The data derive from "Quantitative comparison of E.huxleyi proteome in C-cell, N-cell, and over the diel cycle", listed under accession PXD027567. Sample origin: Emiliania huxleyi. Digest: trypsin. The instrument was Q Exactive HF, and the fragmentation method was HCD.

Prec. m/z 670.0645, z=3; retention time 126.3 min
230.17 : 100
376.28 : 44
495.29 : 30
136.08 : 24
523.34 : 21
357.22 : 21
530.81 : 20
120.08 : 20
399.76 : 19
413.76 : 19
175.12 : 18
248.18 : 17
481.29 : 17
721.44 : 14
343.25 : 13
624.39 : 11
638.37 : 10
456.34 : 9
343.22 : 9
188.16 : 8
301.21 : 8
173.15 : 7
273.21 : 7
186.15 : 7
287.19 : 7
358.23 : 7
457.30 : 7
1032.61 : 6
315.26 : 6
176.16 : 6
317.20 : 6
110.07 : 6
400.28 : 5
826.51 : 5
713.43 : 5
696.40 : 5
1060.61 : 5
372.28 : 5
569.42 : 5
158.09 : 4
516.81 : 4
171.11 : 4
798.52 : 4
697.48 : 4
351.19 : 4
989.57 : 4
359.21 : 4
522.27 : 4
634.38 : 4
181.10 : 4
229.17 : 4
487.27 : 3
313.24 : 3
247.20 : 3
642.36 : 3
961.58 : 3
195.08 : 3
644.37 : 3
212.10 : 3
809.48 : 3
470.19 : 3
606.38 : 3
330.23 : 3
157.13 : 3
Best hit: [TMT6plex]-RQAQLYAINPTFK[TMT6plex] (99%)
Mods: a TMT 6/10/11-plex tag on the N-terminus and a TMT 6/10/11-plex tag on K13 | Precursor error: +2.3 ppm | Cleavages seen: 8 of 12 | Protein: hydroxymethylbilane synthase (EMIHUDRAFT_423968, R1D641) | Species: Emiliania huxleyi | Neutral mass: 2007.172 Da
Assignments: {"120.08": "Imm-F", "136.08": "Imm-Y", "230.17": "whole tag", "357.22": "b_4^2", "376.28": "y_1", "413.76": "b_5^2", "495.29": "b_6^2", "523.34": "y_2", "530.81": "b_7^2", "606.38": "y_3-18", "624.39": "y_3", "644.37": "b_9^2", "696.40": "b_4-17", "713.43": "b_4", "721.44": "y_4", "798.52": "a_5", "809.48": "b_5-17", "826.51": "b_5", "961.58": "a_6", "989.57": "b_6", "1032.61": "a_7", "1060.61": "b_7"}